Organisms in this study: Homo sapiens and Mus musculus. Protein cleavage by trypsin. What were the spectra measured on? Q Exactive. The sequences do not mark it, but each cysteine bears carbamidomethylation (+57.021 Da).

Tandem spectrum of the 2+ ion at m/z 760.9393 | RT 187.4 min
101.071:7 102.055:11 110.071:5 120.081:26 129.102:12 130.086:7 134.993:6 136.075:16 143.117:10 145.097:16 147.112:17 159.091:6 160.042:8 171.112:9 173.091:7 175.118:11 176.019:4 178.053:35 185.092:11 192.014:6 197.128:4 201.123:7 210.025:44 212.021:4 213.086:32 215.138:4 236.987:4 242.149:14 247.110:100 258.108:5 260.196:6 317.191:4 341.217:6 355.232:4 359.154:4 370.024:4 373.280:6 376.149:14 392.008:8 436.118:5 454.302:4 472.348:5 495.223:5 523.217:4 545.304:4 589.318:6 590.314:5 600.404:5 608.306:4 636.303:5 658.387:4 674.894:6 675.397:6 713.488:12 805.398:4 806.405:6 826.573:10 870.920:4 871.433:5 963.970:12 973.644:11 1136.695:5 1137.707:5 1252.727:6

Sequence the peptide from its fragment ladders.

Precursor record: m/z 760.9393 | charge 2+ | neutral mass 1519.864 Da.

Here is the y series, read from the C-terminus and starting from water plus a proton (19.018):
y1 147.112: +128.094 = K
y2 260.196: +113.084 = L/I
y3 373.280: +113.084 = L/I
y4 472.348: +99.068 = V
y5 600.404: +128.056 = Q
y6 713.488: +113.084 = L/I
y7 826.573: +113.085 = L/I
y8 973.644: +147.071 = F
y9 1136.695: +163.051 = Y
Last y ion to whole peptide (MH+): 384.18 = a gap (residues unknown)

Reading, N- to C-terminus: [384.18 Da]YFLLQVLLK (unresolved stretches are given as masses). Each L may be isoleucine.

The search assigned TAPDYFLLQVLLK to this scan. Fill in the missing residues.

Gap 384.18 -> TAPD (384.164)
The whole peptide comes to 1519.865 Da, against 1519.864 measured.

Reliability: high, 99%
Interpreted peaks:
- Imm-Q, 101.07
- Imm-F, 120.08
- y1-H2O, 129.10
- y1-NH3, 130.09
- Imm-Y, 136.08
- a2, 145.10
- y1, 147.11
- b2, 173.09
- a3, 242.15
- y2, 260.20
- int. LQV, 341.22
- int. LLQ, 355.23
- y3, 373.28
- int. PDY, 376.15
- int. LLQV, 454.30
- y4, 472.35
- int. PDYF, 523.22
- y5, 600.40
- int. PDYFL, 636.30
- y11^2+, 674.89
- y11^2+ isotope, 675.40
- y6, 713.49
- y7, 826.57
- y8, 973.64
- y9, 1136.70
- y9 isotope, 1137.71